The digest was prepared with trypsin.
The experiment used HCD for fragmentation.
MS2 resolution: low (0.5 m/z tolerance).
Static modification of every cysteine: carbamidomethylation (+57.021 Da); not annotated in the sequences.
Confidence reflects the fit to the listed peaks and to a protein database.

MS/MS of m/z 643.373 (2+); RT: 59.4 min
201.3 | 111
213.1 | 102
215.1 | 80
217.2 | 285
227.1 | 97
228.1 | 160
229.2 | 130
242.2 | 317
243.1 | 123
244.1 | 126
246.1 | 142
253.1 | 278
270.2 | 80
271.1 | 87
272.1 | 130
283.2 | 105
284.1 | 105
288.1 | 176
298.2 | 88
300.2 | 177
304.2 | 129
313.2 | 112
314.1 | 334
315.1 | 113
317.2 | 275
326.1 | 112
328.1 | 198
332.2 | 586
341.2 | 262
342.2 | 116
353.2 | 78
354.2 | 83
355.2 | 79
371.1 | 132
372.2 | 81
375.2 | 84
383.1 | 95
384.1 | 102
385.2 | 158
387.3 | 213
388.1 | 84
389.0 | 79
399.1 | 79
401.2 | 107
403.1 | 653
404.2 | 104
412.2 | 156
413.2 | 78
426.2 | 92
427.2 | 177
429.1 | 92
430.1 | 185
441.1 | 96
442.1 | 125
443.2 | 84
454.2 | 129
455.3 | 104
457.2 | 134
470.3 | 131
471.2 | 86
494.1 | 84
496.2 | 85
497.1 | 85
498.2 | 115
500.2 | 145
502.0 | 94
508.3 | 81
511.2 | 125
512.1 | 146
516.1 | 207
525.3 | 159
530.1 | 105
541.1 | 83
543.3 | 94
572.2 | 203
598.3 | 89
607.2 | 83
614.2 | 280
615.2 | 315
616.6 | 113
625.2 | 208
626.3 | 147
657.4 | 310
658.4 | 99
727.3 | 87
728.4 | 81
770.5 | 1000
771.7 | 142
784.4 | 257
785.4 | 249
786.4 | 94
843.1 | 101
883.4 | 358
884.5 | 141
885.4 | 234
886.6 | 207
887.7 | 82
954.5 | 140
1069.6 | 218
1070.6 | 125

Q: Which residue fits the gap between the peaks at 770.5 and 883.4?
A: Gap of 112.9 observed, consistent with residue mass 113.1 for leucine or isoleucine (L/I).

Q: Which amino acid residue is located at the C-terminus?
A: Lysine (K)

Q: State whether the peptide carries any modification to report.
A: Negative.

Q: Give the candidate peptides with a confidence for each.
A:
- DTDAILNLLAVK, probability 0.99

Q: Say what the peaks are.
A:
b2	217.2
y2-H2O	228.1
y2	246.1
a3	304.2
b3-H2O	314.1
y3	317.2
b3	332.2
b4-H2O	385.2
b4	403.1
b4 M+1	404.2
b5-H2O	498.2
b5	516.1
y5-H2O	525.3
y5	543.3
y6	657.4
y6 M+1	658.4
y7	770.5
y8	883.4
y8 M+1	884.5
y10	1069.6
y10 M+1	1070.6